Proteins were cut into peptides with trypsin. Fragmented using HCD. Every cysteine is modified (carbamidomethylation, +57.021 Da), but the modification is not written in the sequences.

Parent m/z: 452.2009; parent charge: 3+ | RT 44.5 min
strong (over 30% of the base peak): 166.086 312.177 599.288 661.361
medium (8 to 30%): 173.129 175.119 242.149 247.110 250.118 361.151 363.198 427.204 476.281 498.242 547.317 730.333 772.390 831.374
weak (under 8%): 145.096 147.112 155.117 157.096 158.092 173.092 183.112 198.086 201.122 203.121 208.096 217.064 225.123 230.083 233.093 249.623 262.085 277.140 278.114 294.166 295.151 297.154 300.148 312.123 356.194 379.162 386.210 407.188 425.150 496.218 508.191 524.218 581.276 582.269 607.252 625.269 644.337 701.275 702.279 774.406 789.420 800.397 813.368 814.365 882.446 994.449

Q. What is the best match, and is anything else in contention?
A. VM(+15.99)NYTMTADHR [99%]

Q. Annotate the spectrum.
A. 175.119 = y1; 312.177 = y2; 427.204 = y3; 498.242 = y4; 249.623 = y4^2+; 599.288 = y5; 300.148 = y5^2+; 730.333 = y6; 831.374 = y7; 994.449 = y8; 247.110 = b2; 361.151 = b3; 524.218 = b4; 625.269 = b5; 158.092 = y1-NH3; 294.166 = y2-H2O; 295.151 = y2-NH3; 581.276 = y5-H2O; 582.269 = y5-NH3; 813.368 = y7-H2O; 407.188 = y7-H2O^2+; 183.112 = b2-CH4SO; 297.154 = b3-CH4SO; 607.252 = b5-H2O; 496.218 = a4; 145.096 = TA-CO internal; 173.092 = TA internal; 233.093 = TM internal; 250.118 = NY-CO internal; 262.085 = M(+15.99)N internal; 278.114 = NY internal; 379.162 = NYT internal; 425.150 = M(+15.99)NY internal

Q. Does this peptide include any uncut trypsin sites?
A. No site was missed.